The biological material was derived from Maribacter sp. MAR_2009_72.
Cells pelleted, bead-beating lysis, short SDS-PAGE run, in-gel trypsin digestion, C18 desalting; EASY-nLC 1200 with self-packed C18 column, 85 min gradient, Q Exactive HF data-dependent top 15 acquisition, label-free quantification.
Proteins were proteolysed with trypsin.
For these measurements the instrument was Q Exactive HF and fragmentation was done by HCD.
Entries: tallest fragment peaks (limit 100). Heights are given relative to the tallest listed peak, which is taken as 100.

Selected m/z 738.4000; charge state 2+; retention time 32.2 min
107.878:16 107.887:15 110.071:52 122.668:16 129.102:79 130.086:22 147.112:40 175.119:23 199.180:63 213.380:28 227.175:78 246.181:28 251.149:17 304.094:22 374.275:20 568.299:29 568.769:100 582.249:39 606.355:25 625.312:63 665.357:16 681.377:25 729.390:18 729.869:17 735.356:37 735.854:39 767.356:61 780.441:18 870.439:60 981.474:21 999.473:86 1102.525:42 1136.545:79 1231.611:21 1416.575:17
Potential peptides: {"LIIHESMYDKVK": "low", "LILHESMYDKVK": "low"}
Neutral mass: 1474.785 Da
Labelled peaks (best match): 568.769: y(9)^2 | 999.473: y(8) | 129.102: y(1)-H2O | 1136.545: y(9) | 227.175: b(2) | 199.180: a(2) | 625.312: y(10)^2 | 870.439: y(7) | 110.071: Imm-H | 1102.525: b(9) | 147.112: y(1) | 246.181: y(2) | 606.355: b(5) | 130.086: y(1)-NH3 | 981.474: y(8)-H2O | 1231.611: y(10)-H2O | 374.275: y(3) | 729.390: precursor-H2O^2 | 251.149: internal IH | 665.357: b(11)^2